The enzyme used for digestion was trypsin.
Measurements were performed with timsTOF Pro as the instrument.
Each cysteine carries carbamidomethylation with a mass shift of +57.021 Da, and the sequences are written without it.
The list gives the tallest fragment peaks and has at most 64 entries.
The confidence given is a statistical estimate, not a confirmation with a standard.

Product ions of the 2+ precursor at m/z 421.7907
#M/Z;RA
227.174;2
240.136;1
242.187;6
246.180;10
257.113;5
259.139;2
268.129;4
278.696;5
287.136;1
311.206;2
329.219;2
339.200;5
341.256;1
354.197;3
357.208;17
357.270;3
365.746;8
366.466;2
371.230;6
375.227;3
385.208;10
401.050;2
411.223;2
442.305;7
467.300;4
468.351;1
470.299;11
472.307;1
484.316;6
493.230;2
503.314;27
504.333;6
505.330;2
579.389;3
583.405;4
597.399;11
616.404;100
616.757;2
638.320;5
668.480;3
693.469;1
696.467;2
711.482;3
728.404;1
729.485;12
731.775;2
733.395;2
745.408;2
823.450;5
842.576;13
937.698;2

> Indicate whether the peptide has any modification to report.
No reportable modification.

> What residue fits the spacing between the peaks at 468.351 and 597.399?
It works out to 129.048, which fits glutamate (E) (residue mass 129.043).

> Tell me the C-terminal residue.
Lysine, i.e. K.

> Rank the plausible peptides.
LIIKEVK
Est. probability: 0.99
Lower-ranked matches: n/a

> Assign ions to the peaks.
y5 (616.404), y4 (503.314), y3-18 (357.208), y6 (729.485), internal-IKEV (470.299), b5 (597.399), y2 (246.180), internal-IK (242.187), internal-IKE (371.230), b5-18 (579.389), y6-18 (711.482), y3 (375.227), b6 (696.467), b2 (227.174), b4 (468.351)

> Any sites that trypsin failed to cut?
The number of missed sites is 1: after K4.

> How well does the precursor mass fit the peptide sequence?
Calculated m/z 421.7891 implies an error of +3.7 ppm.

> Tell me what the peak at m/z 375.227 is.
m/z 375.227 represents y3, namely the last 3 residues (EVK), charge 1+.